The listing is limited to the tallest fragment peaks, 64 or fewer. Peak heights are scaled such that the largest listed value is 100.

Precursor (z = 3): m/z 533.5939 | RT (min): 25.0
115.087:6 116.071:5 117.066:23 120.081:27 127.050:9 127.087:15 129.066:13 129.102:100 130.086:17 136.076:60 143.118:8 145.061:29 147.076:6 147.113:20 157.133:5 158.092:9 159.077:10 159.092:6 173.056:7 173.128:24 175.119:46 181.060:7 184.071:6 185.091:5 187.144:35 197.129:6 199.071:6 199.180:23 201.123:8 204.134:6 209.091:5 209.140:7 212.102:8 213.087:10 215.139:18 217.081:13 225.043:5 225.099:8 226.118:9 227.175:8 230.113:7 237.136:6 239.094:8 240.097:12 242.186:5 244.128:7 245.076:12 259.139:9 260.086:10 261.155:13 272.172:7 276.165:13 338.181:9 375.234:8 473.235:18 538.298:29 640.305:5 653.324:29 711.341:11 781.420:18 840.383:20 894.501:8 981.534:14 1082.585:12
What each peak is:
  175.119 y1 +R
  276.165 y2 +T
  375.234 y3 +V
  538.298 y4 +Y
  653.324 y5 +D
  781.420 y6 +K
  894.501 y7 +L
  981.534 y8 +S
  1082.585 y9 +T
  145.061 b2 +SG
  260.086 b3 +D
  158.092 y1-NH3
  259.139 y2-NH3
  127.050 b2-H2O
  117.066 a2
  136.076 Imm-Y
Top candidate: SGDEQTSLKDYVTR, secure, 99%
PTMs: none; Molecular formula: C66H107N19O27; Theoretical neutral mass: 1597.7584 Da; Mass error: +0.9 ppm; Cleavages seen: 11 of 13; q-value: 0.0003; Measured neutral mass: 1597.760 Da; Residues whose order the peaks leave open: S1-G2, E4-Q5

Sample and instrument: The sample was digested using trypsin. Fragmentation type: HCD.